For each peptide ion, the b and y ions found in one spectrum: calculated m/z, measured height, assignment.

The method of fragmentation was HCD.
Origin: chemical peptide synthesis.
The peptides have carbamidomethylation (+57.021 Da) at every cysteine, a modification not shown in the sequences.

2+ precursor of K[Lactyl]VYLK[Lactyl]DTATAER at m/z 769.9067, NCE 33
(175.12,0.20) y1 | (300.19,0.40) b2 | (304.16,0.03) y2 | (375.20,0.03) y3 | (463.26,0.26) b3
(476.25,0.08) y4 | (482.24,0.04) y8++ | (547.28,0.09) y5 | (576.34,0.04) b4 | (582.81,0.04) b9++
(620.31,0.03) y10++ | (648.33,0.31) y6 | (763.36,0.37) y7 | (963.47,0.48) y8 | (1076.56,0.43) y9
(1164.61,0.04) b9 | (1239.62,1.00) y10 | (1338.69,0.11) y11

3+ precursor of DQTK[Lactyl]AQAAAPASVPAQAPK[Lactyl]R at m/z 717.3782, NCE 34
(175.12,0.03) y1 | (236.65,0.01) y3++ | (244.09,0.04) b2 | (272.17,0.01) y4++ | (345.14,0.01) b3
(372.68,0.02) b6++ | (408.20,0.05) b7++ | (420.24,0.13) y7++ | (443.72,0.03) b8++ | (469.77,0.01) y8++
(472.29,0.09) y3 | (479.24,0.01) b9++ | (527.76,0.01) b10++ | (543.32,0.07) y4 | (545.26,0.02) b4
(597.34,0.01) y11++ | (616.29,0.04) b5 | (671.38,0.08) y5 | (742.42,0.09) y6 | (744.35,0.03) b6
(815.39,0.07) b7 | (839.47,1.00) y7 | (886.43,0.07) b8 | (938.54,0.03) y8 | (957.46,0.12) b9
(1025.57,0.07) y9 | (1096.61,0.03) y10 | (1193.66,0.11) y11 | (1264.70,0.01) y12 | (1335.74,0.01) y13

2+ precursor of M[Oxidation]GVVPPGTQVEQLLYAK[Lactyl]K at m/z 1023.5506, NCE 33
(147.11,0.08) y1 | (205.06,0.28) b2 | (304.13,1.00) b3 | (347.23,0.15) y2 | (403.20,0.12) b4
(418.27,0.14) y3 | (500.25,0.02) b5 | (581.33,0.10) y4 | (582.34,0.03) y9++ | (694.41,0.06) y5
(773.93,0.11) y13++ | (822.45,0.93) y14++ | (935.56,0.04) y7 | (950.50,0.11) b17++ | (1064.60,0.12) y8
(1163.67,0.04) y9 | (1449.79,0.07) y12 | (1546.85,0.14) y13 | (1643.90,0.59) y14 | (1742.97,0.04) y15

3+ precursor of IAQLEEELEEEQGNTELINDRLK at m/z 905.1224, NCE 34
(147.11,0.28) y1 | (185.13,0.41) b2 | (260.20,0.11) y2 | (313.19,1.00) b3 | (416.30,0.31) y3
(426.27,0.10) b4 | (531.32,0.12) y4 | (645.37,0.68) y5 | (758.45,0.47) y6 | (871.54,0.43) y7
(894.44,0.26) y15++ | (950.98,0.22) y16++ | (1000.58,0.23) y8 | (1015.51,0.21) y17++ | (1080.03,0.23) y18++
(1101.63,0.32) y9 | (1144.55,0.36) y19++ | (1201.09,0.29) y20++ | (1215.67,0.23) y10 | (1272.69,0.65) y11
(1300.64,0.26) y22++ | (1400.75,0.35) y12 | (1529.79,0.27) y13 | (1658.83,0.14) y14

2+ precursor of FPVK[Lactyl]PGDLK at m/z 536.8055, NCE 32
(147.11,0.98) y1 | (245.13,0.27) b2 | (260.20,0.80) y2 | (344.20,0.08) b3 | (375.22,0.07) y3
(432.25,0.16) y4 | (463.27,1.00) y8++ | (529.30,0.99) y5 | (544.31,0.25) b4 | (729.41,0.50) y6
(813.41,0.33) b7 | (828.48,0.32) y7 | (925.54,0.16) y8 | (926.50,0.16) b8

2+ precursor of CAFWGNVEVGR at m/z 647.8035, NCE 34
(175.12,0.61) y1 | (232.08,0.59) b2 | (232.14,0.09) y2 | (331.21,0.15) y3 | (379.14,0.57) b3
(460.25,0.14) y4 | (559.32,0.06) y5 | (673.36,0.12) y6 | (730.38,1.00) y7 | (916.46,0.86) y8
(1063.53,0.65) y9 | (1134.57,0.08) y10